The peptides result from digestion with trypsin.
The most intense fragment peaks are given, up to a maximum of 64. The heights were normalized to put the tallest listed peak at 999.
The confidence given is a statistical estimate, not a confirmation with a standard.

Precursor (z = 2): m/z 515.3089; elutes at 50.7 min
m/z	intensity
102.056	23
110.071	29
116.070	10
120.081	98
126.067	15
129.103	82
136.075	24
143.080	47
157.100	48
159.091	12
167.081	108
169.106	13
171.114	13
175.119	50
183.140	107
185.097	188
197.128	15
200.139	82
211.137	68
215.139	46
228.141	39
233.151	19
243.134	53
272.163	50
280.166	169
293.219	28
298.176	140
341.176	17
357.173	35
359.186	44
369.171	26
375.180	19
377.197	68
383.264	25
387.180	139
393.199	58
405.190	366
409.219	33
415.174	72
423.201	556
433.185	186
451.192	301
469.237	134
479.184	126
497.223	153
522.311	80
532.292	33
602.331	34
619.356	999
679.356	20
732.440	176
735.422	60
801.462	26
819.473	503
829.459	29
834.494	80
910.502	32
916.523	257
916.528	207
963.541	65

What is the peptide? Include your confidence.
IPSLPISFR (prob. 99%)

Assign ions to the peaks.
120.081,imm(F)
175.119,y1+
280.166,b3-H2O+
298.176,b3+
409.219,y3+
602.331,y5-NH3+
619.356,y5+
732.440,y6+
801.462,y7-H2O+
819.473,y7+
916.523,y8+

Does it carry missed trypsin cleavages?
None were missed.

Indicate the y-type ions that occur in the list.
y1, y3, y5, y6, y7 and y8.

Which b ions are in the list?
b3.

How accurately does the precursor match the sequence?
Calculated m/z: 515.3082; error: +1.3 ppm.